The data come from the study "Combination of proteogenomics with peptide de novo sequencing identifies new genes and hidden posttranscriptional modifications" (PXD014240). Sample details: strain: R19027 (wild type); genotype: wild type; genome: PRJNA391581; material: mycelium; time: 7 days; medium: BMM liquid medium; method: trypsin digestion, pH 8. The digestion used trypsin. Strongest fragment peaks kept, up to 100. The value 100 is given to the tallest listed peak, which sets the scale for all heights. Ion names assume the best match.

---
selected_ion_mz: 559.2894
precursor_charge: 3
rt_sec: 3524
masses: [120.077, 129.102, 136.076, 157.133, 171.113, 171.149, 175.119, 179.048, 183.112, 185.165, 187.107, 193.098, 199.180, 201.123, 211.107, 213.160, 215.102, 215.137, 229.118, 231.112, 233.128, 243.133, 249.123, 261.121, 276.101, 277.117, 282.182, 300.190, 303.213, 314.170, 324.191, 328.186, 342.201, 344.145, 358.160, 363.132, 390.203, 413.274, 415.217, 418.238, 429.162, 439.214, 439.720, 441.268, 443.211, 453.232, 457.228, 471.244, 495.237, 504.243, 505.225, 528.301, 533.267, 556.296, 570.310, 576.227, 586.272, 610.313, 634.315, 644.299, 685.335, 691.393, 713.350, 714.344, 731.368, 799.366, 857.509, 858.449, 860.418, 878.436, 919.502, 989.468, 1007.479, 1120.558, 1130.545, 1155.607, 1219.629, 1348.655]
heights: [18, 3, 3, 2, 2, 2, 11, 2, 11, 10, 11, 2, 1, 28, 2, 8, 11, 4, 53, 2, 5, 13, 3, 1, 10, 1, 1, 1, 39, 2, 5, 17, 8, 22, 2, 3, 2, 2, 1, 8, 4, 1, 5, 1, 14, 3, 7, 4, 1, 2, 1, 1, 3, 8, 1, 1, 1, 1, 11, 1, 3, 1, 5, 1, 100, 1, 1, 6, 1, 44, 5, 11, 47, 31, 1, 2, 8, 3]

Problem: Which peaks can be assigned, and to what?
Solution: [(175.12, "y1"), (185.17, "int(VI-CO)"), (187.11, "int(DV-CO)"), (201.12, "a2"), (211.11, "b2-H2O"), (213.16, "int(VI)"), (215.10, "int(DV)"), (215.14, "int(IE-CO)"), (229.12, "b2"), (243.13, "int(IE)"), (249.12, "int(EF-CO)"), (277.12, "int(EF)"), (300.19, "a3"), (303.21, "y2"), (324.19, "int(EVI-H2O)"), (328.19, "b3"), (342.20, "int(EVI)"), (344.15, "int(DVE)"), (390.20, "int(IEF)"), (418.24, "y3"), (429.16, "int(PTDD)"), (439.21, "b4-H2O"), (439.72, "y7++"), (441.27, "int(VEVI)"), (443.21, "int(DVEV)"), (457.23, "b4"), (471.24, "int(EVIE)"), (495.24, "y8-H2O++"), (504.24, "y8++"), (528.30, "a5"), (533.27, "y4"), (556.30, "b5"), (610.31, "y10++"), (634.32, "y5"), (713.35, "y6-H2O"), (714.34, "y6-NH3"), (731.37, "y6"), (860.42, "y7-H2O"), (878.44, "y7"), (989.47, "y8-H2O"), (1007.48, "y8"), (1120.56, "y9"), (1219.63, "y10"), (1348.66, "y11")]

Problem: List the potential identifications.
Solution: IDVEVIEFPTDDKR (prob. 99%)

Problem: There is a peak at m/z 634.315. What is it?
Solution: The annotation at m/z 634.315 is y5, which stands for the last 5 residues (TDDKR), charge 1+.

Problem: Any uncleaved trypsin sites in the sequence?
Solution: Cleavage did not occur after K13; the total is 1.

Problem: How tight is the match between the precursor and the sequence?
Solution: Computed m/z 559.2894, giving -0.1 ppm error.